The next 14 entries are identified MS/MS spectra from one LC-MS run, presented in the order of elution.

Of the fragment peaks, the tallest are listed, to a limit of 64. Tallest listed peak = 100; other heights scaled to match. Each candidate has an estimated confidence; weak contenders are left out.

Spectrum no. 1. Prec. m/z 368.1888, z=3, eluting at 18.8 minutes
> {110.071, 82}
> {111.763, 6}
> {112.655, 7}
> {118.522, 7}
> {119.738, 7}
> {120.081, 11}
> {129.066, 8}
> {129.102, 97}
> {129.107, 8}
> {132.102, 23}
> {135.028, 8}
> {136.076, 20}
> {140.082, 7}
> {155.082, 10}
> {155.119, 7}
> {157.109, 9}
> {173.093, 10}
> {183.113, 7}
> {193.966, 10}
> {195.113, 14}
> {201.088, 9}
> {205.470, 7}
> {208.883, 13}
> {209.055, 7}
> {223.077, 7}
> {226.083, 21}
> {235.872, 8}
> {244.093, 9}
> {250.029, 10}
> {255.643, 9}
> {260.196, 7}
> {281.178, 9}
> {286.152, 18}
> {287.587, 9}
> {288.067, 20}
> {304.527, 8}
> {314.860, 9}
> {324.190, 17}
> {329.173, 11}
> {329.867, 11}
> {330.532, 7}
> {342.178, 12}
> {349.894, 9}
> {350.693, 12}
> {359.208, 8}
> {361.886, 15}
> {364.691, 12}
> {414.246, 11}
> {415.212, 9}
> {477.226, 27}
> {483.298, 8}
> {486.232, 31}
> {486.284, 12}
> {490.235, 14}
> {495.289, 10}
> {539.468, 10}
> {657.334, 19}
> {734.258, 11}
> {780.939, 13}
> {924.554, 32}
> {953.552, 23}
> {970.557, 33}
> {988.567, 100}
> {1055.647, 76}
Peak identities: 132.102 -> y1 +L, 286.152 -> b2 +RE, 414.246 -> b3 +K, 657.334 -> b5 +NE, 329.173 -> b5^2+, 364.691 -> b6^2+ +A, 486.232 -> b8^2+ +EN, 255.643 -> b4-18^2+, 477.226 -> b8-18^2+
Rank 1: REKNEAENL (confidence 0.90)

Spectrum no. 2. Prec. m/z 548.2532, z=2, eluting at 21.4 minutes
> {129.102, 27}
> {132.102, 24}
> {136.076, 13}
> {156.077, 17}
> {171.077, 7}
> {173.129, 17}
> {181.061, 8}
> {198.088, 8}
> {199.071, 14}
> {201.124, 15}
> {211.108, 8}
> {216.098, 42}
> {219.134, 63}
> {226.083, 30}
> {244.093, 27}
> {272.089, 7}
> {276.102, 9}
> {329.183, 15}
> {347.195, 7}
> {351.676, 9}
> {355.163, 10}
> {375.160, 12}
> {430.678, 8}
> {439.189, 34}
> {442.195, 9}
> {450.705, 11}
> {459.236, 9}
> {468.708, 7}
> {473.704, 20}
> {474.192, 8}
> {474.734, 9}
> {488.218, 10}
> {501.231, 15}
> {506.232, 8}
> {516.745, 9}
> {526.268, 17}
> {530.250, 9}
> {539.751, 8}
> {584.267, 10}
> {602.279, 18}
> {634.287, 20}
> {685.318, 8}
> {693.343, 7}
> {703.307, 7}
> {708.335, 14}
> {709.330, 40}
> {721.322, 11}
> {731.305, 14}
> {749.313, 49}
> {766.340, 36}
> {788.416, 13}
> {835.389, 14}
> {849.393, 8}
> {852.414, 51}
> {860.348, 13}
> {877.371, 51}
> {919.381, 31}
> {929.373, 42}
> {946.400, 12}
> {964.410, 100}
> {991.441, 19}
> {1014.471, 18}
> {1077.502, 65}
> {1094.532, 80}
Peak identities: 132.102 -> y1 +L, 219.134 -> y2 +S, 347.195 -> y3 +Q, 852.414 -> y7, 244.093 -> b2 +NE, 501.231 -> b4 +KE, 602.279 -> b5 +T, 749.313 -> b6 +M(ox), 375.160 -> b6^2+, 877.371 -> b7 +Q, 439.189 -> b7^2+, 964.410 -> b8 +S, 201.124 -> y2-18, 329.183 -> y3-18, 788.416 -> y7-64, 835.389 -> y7-17, 226.083 -> b2-18, 355.163 -> b3-17, 584.267 -> b5-18, 685.318 -> b6-64, 731.305 -> b6-18, 860.348 -> b7-17, 430.678 -> b7-17^2+, 946.400 -> b8-18, 473.704 -> b8-18^2+, 474.192 -> b8-17^2+, 216.098 -> a2, 721.322 -> a6, 276.102 -> internal M(ox)Q, 506.232 -> internal KETM(ox)
Rank 1: NEKETM(ox)QSL (confidence 0.99)

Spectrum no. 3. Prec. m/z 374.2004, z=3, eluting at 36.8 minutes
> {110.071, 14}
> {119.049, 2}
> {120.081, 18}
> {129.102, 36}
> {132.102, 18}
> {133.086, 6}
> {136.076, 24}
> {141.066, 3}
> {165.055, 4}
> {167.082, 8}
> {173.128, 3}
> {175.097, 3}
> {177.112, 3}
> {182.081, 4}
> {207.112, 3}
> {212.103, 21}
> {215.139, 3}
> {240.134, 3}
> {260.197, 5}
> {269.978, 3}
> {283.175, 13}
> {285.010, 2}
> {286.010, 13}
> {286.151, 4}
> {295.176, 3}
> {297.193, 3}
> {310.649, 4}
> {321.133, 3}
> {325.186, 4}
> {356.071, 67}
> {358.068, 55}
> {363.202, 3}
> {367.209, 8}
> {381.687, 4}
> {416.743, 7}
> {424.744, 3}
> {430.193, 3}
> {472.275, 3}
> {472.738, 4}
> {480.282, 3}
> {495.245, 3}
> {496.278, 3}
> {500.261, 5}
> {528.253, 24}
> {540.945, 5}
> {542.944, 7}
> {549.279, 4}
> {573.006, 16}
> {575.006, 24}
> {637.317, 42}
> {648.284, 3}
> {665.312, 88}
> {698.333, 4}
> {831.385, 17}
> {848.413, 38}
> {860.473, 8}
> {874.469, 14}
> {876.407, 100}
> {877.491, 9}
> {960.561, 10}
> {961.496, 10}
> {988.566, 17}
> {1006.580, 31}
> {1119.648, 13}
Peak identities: 132.102 -> y1 +L, 286.151 -> b2 +RE, 528.253 -> b4 +NQ, 665.312 -> b5 +H, 381.687 -> b6^2+ +P, 876.407 -> b7 +N, 495.245 -> b8^2+ +L, 648.284 -> b5-17, 430.193 -> b7-17^2+, 500.261 -> a4, 637.317 -> a5, 848.413 -> a7, 325.186 -> internal PNL, 110.071 -> Imm-H
Rank 1: RENQHPNLL (confidence 0.99)

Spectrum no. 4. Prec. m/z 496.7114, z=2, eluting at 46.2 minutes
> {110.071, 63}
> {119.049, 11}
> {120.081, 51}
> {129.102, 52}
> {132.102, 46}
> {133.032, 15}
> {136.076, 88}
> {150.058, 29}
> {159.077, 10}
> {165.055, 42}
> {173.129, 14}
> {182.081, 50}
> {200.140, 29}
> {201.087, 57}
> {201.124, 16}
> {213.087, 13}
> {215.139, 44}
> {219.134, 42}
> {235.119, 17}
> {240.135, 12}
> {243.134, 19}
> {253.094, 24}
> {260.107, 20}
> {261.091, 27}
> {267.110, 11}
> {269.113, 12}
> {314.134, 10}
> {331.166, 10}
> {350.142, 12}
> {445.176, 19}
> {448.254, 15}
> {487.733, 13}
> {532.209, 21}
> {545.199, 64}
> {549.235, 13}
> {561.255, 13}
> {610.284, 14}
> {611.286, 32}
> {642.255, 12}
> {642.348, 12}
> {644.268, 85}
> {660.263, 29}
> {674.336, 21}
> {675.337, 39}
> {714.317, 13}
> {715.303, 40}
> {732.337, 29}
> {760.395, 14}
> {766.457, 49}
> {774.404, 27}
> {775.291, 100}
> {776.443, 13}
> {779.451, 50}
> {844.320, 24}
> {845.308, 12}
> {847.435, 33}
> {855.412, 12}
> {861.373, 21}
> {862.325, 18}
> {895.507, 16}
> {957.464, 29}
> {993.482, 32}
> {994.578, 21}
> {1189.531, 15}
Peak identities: 150.058 -> y1 +M, 253.094 -> b2 +HD, 545.199 -> b4 +YE, 644.268 -> b5 +V, 715.303 -> b6 +A, 260.107 -> y2-18, 261.091 -> y2-17, 110.071 -> Imm-H, 136.076 -> Imm-Y
Rank 1: HDYEVAQM (confidence 0.99)

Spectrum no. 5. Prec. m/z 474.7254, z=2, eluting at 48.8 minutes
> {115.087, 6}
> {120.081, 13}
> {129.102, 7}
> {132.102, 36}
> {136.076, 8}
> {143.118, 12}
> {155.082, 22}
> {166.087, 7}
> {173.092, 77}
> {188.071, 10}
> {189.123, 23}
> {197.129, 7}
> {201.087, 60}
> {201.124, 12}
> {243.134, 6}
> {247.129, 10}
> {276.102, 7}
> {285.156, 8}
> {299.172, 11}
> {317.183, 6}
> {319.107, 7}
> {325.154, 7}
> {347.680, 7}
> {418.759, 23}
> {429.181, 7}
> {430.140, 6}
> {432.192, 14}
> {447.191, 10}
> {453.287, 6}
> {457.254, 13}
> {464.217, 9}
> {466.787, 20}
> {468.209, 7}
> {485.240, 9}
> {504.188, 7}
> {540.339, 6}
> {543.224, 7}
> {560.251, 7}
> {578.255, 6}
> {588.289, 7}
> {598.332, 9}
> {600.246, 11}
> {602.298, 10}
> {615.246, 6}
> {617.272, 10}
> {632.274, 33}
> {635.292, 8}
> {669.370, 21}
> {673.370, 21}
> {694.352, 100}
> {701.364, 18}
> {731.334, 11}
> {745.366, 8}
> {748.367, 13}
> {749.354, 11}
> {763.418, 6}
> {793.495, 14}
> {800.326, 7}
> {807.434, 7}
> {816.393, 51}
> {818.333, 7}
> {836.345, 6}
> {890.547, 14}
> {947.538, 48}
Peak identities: 132.102 -> y1 +L, 189.123 -> y2 +G, 317.183 -> y3 +Q, 464.217 -> y4 +M(ox), 578.255 -> y5 +N, 635.292 -> y6 +G, 748.367 -> y7 +L, 201.087 -> b2 +AE, 485.240 -> b5 +LGN, 632.274 -> b6 +M(ox), 299.172 -> y3-18, 447.191 -> y4-17, 731.334 -> y7-17, 468.209 -> b5-17, 615.246 -> b6-17, 800.326 -> b8-17, 173.092 -> a2, 285.156 -> internal LGN, 319.107 -> internal GNM(ox), 432.192 -> internal LGNM(ox)
Rank 1: AELGNM(ox)QGL (confidence 0.99)

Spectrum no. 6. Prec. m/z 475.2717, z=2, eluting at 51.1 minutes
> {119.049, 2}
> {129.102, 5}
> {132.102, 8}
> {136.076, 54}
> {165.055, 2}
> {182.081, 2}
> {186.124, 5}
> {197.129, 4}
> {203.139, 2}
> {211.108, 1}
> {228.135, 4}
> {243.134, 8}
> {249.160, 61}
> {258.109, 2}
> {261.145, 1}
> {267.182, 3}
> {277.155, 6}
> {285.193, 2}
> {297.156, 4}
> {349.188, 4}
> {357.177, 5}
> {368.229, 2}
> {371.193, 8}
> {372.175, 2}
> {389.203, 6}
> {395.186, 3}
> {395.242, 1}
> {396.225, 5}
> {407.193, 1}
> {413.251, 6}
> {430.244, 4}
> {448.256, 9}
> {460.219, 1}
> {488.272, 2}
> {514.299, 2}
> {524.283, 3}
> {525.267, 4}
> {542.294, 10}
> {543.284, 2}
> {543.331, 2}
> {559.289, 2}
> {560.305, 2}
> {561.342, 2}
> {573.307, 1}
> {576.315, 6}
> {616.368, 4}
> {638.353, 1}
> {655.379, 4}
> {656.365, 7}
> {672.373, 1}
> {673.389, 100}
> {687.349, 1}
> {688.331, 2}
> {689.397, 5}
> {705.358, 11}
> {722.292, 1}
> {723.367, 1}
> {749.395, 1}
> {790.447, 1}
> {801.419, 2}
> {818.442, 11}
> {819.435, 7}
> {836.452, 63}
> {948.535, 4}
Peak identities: 132.102 -> y1 +I, 261.145 -> y2 +E, 389.203 -> y3 +Q, 488.272 -> y4 +V, 616.368 -> y5 +K, 673.389 -> y6 +G, 836.452 -> y7 +Y, 277.155 -> b2 +LY, 561.342 -> b5 +GKV, 689.397 -> b6 +Q, 818.442 -> b7 +E, 243.134 -> y2-18, 371.193 -> y3-18, 372.175 -> y3-17, 655.379 -> y6-18, 656.365 -> y6-17, 543.331 -> b5-18, 672.373 -> b6-17, 801.419 -> b7-17, 249.160 -> a2, 790.447 -> a7, 186.124 -> internal GK, 228.135 -> internal VQ, 258.109 -> internal QE, 285.193 -> internal GKV, 349.188 -> internal YGK, 357.177 -> internal VQE, 413.251 -> internal GKVQ, 448.256 -> internal YGKV, 136.076 -> Imm-Y
Rank 1: LYGKVQEI (confidence 0.99)

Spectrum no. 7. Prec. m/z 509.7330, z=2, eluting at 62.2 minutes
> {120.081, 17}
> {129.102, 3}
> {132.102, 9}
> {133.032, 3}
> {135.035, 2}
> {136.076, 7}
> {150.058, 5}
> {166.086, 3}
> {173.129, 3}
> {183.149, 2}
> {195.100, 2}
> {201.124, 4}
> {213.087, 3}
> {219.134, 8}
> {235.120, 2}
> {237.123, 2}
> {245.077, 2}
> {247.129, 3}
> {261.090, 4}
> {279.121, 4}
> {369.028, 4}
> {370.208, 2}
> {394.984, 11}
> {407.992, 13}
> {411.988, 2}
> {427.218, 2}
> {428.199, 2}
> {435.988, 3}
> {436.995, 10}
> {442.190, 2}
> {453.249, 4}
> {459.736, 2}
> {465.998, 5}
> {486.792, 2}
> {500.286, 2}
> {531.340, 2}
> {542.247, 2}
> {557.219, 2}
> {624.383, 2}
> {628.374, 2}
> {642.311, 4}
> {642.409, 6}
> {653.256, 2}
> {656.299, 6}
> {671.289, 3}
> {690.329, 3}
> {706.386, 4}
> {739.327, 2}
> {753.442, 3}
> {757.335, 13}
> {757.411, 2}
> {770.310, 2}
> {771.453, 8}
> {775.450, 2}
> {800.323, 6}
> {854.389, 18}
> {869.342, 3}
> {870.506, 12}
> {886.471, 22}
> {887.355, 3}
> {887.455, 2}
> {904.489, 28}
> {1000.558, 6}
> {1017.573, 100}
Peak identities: 132.102 -> y1 +L, 219.134 -> y2 +S, 427.218 -> b4, 542.247 -> b5 +D, 671.289 -> b6 +E, 800.323 -> b7 +E, 887.355 -> b8 +S, 201.124 -> y2-18, 869.342 -> b8-18
Rank 1: SPLEDEESL (confidence 0.90)

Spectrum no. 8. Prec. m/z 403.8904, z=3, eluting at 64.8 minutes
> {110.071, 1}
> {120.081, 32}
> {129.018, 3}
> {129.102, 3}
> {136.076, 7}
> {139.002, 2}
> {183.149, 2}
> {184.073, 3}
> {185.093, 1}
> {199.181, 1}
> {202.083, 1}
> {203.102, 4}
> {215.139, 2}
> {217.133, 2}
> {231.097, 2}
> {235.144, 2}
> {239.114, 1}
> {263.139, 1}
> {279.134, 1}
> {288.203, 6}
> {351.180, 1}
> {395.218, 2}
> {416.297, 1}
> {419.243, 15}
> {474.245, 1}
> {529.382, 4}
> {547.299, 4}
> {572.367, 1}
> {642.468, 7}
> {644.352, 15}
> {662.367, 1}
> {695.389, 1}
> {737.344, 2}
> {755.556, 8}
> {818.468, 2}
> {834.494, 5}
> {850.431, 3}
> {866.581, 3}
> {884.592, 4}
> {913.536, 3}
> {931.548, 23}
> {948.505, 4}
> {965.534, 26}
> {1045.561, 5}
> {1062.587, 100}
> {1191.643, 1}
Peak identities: 419.243 -> y3 +LRM, 662.367 -> y5 +KD, 818.468 -> y6 +R, 965.534 -> y7 +F, 1062.587 -> y8 +P, 644.352 -> y5-18, 948.505 -> y7-17, 1045.561 -> y8-17, 217.133 -> a2, 547.299 -> internal FRKD, 120.081 -> Imm-F
Rank 1: FPFRKDLRM (confidence 0.99)

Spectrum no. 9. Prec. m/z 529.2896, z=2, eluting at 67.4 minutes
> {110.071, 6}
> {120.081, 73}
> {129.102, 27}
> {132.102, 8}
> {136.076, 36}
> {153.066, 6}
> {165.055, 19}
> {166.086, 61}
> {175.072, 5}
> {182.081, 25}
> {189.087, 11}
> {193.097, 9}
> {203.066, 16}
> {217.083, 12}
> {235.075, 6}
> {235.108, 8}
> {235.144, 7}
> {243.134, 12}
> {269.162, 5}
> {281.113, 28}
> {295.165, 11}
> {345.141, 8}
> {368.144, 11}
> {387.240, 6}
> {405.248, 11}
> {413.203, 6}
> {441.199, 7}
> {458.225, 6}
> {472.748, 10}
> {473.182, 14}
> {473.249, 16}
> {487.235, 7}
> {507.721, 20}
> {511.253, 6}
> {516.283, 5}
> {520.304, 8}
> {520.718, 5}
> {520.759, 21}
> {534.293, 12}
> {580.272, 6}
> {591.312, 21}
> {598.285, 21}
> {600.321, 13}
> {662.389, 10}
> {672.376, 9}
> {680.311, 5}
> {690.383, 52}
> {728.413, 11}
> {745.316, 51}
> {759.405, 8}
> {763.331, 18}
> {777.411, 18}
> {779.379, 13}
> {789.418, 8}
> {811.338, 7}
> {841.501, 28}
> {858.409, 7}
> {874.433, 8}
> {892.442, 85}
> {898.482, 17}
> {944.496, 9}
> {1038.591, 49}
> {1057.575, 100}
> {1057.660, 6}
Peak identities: 132.102 -> y1 +L, 269.162 -> y2 +H, 487.235 -> y4 +MS, 600.321 -> y5 +I, 728.413 -> y6 +K, 841.501 -> y7 +L, 217.083 -> b2 +SE, 789.418 -> b7, 189.087 -> a2, 1057.575 -> precursor, 110.071 -> Imm-H
Rank 1: SELKIMSHL (confidence 0.90)
Probable co-eluting peptide: KYIEGVSDF [z=2] - 166.086 -> y1, 281.113 -> y2, 368.144 -> y3, 405.248 -> b3, 534.293 -> b4, 591.312 -> b5, 690.383 -> b6, 777.411 -> b7, 892.442 -> b8

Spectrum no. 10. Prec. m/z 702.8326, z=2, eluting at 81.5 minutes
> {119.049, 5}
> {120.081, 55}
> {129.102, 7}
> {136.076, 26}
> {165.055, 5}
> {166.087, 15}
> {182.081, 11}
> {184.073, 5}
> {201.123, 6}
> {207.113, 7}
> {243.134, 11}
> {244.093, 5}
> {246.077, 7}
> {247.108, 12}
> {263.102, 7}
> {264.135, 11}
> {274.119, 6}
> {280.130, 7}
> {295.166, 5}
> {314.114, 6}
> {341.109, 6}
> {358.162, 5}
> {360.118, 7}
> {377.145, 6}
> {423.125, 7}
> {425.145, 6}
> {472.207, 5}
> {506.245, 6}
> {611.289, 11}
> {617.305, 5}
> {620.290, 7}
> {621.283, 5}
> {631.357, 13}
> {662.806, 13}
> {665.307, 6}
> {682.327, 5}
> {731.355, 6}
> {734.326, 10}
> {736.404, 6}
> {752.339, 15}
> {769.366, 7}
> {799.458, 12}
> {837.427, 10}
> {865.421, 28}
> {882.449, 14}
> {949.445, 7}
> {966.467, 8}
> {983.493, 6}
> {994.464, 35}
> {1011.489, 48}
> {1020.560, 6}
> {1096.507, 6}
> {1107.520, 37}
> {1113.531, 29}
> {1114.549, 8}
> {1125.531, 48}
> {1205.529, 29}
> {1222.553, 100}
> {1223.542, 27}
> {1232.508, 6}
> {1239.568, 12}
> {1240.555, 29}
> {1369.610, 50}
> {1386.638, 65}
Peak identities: 166.087 -> y1 +F, 280.130 -> y2 +N, 1113.531 -> y9, 682.327 -> b5, 769.366 -> b6 +S, 882.449 -> b7 +L, 1011.489 -> b8 +E, 506.245 -> b8^2+, 1125.531 -> b9 +N, 1239.568 -> b10 +N, 620.290 -> b10^2+, 263.102 -> y2-17, 377.145 -> y3-17, 1096.507 -> y9-17, 274.119 -> b2-18, 665.307 -> b5-17, 752.339 -> b6-17, 865.421 -> b7-17, 994.464 -> b8-17, 1107.520 -> b9-18, 1222.553 -> b10-17, 611.289 -> b10-18^2+, 264.135 -> a2, 983.493 -> a8, 201.123 -> internal SL, 243.134 -> internal LE, 244.093 -> internal EN, 120.081 -> Imm-F, 136.076 -> Imm-Y
Rank 1: QYSRFSLENNF (confidence 0.99)

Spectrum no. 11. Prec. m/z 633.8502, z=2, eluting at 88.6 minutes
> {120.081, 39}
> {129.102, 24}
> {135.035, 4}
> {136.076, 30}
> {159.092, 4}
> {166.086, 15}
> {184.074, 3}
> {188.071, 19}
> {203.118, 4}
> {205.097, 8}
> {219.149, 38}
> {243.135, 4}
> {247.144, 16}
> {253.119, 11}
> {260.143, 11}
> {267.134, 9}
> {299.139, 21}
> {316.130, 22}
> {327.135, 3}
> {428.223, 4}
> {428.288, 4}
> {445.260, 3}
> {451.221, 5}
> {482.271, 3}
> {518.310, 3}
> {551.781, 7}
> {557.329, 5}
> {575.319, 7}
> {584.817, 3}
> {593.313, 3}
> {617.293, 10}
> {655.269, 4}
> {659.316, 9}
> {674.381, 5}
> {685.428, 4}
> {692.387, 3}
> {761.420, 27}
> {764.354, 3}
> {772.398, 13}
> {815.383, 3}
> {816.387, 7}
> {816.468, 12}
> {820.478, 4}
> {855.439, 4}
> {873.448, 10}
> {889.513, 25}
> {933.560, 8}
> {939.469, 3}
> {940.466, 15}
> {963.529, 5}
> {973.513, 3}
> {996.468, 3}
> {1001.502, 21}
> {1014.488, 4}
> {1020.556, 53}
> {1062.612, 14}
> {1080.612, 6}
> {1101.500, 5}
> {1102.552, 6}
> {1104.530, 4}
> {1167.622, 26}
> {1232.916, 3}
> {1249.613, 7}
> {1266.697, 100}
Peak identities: 205.097 -> y1 +W, 575.319 -> y4 +KLE, 674.381 -> y5 +V, 761.420 -> y6 +S, 889.513 -> y7 +K, 445.260 -> y7^2+, 1020.556 -> y8 +M, 1167.622 -> y9 +F, 247.144 -> b2 +VF, 593.313 -> b5 +MKS, 692.387 -> b6 +V, 820.478 -> b7 +K, 933.560 -> b8 +L, 1062.612 -> b9 +E, 316.130 -> y2-18, 219.149 -> a2, 1266.697 -> precursor, 243.135 -> internal LE, 260.143 -> internal MK, 428.288 -> internal SVKL, 120.081 -> Imm-F, 159.092 -> Imm-W
Rank 1: VFMKSVKLEW (confidence 0.99)

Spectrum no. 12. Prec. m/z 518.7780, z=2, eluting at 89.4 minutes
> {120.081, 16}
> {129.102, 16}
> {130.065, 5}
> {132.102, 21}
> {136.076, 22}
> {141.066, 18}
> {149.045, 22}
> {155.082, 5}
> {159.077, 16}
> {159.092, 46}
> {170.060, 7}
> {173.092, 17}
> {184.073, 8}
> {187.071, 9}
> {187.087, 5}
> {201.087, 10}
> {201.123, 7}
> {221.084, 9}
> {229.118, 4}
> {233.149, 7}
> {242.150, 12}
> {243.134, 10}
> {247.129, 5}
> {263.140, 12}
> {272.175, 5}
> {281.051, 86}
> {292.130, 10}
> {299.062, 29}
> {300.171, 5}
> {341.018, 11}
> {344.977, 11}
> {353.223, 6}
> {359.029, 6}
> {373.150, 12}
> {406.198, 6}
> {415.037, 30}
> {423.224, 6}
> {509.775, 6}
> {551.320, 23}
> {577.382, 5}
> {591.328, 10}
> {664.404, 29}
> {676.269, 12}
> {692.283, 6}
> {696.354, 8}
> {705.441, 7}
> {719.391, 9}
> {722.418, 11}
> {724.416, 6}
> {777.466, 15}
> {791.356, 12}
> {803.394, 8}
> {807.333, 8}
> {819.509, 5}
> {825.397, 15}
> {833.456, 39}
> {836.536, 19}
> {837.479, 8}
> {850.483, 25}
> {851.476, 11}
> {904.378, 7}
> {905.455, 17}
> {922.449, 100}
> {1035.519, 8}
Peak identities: 132.102 -> y1 +L, 423.224 -> y3 +YQ, 551.320 -> y4 +K, 664.404 -> y5 +L, 850.483 -> y6 +W, 187.071 -> b2 +GE, 373.150 -> b3 +W, 905.455 -> b7, 242.150 -> y2-18, 243.134 -> y2-17, 406.198 -> y3-17, 833.456 -> y6-17, 159.077 -> a2, 509.775 -> precursor-18^2+, 591.328 -> internal WLKY, 136.076 -> Imm-Y, 159.092 -> Imm-W
Rank 1: GEWLKYQL (confidence 0.99)

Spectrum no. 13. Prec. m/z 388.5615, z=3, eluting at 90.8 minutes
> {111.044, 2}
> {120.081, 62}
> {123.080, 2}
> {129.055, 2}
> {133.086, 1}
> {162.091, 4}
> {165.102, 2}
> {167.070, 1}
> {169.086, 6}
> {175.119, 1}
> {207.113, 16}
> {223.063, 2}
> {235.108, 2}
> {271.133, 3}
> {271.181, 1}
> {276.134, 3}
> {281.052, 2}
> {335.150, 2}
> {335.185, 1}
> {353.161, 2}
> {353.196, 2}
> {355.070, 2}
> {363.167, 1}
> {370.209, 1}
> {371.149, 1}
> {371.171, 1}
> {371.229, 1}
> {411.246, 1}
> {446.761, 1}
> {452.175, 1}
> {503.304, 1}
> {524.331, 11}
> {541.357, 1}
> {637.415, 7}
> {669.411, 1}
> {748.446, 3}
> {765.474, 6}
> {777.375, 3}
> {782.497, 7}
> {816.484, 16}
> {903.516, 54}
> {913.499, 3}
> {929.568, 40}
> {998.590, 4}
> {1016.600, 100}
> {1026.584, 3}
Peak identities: 541.357 -> y4, 271.181 -> y4^2+, 782.497 -> y6 +QL, 929.568 -> y7 +F, 1016.600 -> y8 +S, 235.108 -> b2 +FS, 524.331 -> y4-17, 637.415 -> y5-17, 765.474 -> y6-17, 998.590 -> y8-18, 207.113 -> a2, 276.134 -> internal FQ, 363.167 -> internal SFQ, 120.081 -> Imm-F
Rank 1: FSFQLPRRL (confidence 0.99)

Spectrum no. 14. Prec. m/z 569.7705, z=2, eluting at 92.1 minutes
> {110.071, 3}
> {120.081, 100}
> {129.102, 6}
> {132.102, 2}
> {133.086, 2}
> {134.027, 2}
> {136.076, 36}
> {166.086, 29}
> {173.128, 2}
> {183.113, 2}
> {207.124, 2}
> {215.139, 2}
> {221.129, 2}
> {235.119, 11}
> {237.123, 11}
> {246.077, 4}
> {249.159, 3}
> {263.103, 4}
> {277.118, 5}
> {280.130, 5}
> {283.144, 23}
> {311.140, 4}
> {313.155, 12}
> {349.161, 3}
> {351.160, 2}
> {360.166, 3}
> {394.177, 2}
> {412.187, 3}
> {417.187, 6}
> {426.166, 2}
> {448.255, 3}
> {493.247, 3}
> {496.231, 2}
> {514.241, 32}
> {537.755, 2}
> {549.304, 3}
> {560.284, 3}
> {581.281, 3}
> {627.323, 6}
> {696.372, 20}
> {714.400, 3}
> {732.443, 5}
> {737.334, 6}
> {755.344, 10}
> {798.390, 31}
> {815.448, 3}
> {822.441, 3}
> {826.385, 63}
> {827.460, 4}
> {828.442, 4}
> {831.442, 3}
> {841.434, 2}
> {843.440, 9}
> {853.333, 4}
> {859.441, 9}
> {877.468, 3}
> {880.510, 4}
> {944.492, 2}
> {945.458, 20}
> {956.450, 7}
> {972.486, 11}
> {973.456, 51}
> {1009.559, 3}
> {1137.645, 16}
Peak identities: 166.086 -> y1 +F, 313.155 -> y2 +F, 581.281 -> b4, 755.344 -> b6 +SS, 826.385 -> b7 +A, 973.456 -> b8 +F, 737.334 -> b6-18, 798.390 -> a7, 945.458 -> a8, 120.081 -> Imm-F, 136.076 -> Imm-Y
Rank 1: RYFNSSAFF (confidence 0.99)
Probable co-eluting peptide: FYTVIPHNF [z=2] - 280.130 -> y2, 311.140 -> b2, 412.187 -> b3, 417.187 -> y3, 514.241 -> y4, 627.323 -> y5

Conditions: In terms of species, the sample is from Homo sapiens. Sample conditions: material: primary tumor tissue (large intestine); clinical group: colorectal adenocarcinoma; extract: HLA class I peptides (W6/32 immunoprecipitation). Undigested sample; no protease applied. Mass spectrometer used: Orbitrap Ascend.